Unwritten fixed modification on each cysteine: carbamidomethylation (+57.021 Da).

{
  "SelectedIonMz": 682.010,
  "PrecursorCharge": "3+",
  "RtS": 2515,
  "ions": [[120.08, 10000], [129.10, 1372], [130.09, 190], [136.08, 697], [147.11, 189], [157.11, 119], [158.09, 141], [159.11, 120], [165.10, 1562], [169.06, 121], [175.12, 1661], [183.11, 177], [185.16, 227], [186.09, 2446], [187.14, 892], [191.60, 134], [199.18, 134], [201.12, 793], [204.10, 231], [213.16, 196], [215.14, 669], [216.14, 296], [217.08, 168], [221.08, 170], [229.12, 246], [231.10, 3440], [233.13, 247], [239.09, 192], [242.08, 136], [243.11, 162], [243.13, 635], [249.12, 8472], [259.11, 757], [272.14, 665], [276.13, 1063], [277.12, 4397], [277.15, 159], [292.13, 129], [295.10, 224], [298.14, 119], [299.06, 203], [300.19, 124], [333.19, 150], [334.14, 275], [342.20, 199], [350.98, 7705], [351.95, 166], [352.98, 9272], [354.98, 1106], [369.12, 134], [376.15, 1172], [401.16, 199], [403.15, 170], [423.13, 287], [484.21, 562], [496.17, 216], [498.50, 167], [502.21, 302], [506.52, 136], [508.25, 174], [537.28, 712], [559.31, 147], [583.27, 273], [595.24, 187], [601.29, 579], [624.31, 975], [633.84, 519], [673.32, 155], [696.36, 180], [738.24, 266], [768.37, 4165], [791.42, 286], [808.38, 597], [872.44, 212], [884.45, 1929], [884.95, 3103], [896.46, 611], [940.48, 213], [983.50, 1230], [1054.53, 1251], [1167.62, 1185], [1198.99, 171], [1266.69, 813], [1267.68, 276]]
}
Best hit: FQGEDTVVIASKPYAFDR picked at isotope +1 90%
Intensity explained: 36%
Measured neutral mass: 2043.008 Da (M+1 peak)
Order taken from the database: F1-Q2, G3-E4, D5-V7, P13-Y14, A15-D17
Labelled peaks: 120.08 = immonium F, 768.37 = y6, 884.95 = y16^2 iso1, 884.45 = y16^2, 175.12 = y1, 1054.53 = y9, 983.50 = y8, 1167.62 = y10, 276.13 = b2, 1266.69 = y11, 259.11 = b2-17, 136.08 = immonium Y, 272.14 = y2-18, 896.46 = y7, 633.84 = y11^2, 791.42 = y14^2, 334.14 = internal-AFD, 508.25 = y4, 158.09 = y1-17, 300.19 = internal-TVV, 157.11 = y1-18

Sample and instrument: Material from Homo sapiens was analysed. Proteolytic enzyme: trypsin. Fragmentation was carried out by HCD.